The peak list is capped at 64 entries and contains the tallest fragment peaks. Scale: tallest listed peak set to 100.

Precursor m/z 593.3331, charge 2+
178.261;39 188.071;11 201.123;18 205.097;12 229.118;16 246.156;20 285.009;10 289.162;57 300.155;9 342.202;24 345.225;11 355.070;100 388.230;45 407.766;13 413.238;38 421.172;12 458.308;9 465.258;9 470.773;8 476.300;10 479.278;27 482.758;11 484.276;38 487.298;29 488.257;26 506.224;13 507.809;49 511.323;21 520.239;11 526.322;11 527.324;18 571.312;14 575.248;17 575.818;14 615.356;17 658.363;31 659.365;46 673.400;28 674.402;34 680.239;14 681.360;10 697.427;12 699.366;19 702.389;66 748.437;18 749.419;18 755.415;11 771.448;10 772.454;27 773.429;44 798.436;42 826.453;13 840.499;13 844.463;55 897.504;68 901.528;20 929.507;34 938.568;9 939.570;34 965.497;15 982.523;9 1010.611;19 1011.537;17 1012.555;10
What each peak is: y2+ +NR 289.162 | y3+ +V 388.230 | y4+ +V 487.298 | y5+ +Q 615.356 | y6+ +S 702.389 | y7+ +A 773.429 | y8+ +A 844.463 | y9++ +L 479.278 | b2+ +DL 229.118 | b3+ +L 342.202 | b4+ +A 413.238 | b5+ +A 484.276 | b6+ +S 571.312 | b7+ +Q 699.366 | b8+ +V 798.436 | b9+ +V 897.504 | b10+ +N 1011.537 | y7-H2O+ 755.415 | y8-H2O+ 826.453 | b7-H2O+ 681.360 | a2+ 201.123
Ranked matches:
  DLLAASQVVNR: 99%
Modified residues: none; Elemental formula: C50H88N16O17; Theoretical neutral mass: 1184.6513 Da; Precursor error: +0.3 ppm; Backbone bonds with an ion: 9 of 10; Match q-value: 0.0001; From protein: Nuclear pore complex protein Nup93 (NUP93, Q8N1F7); Protein's organism: Homo sapiens; Neutral mass: 1184.652 Da

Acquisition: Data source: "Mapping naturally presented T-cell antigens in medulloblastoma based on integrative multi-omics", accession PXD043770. The origin of the sample is Homo sapiens. Experimental condition: material: brain tumor tissue; clinical group: medulloblastoma; extract: HLA class I immunoprecipitation (W6/32). The analysis was done without digesting the sample with a protease. Instrument: Orbitrap Fusion Lumos (fragmentation by CID).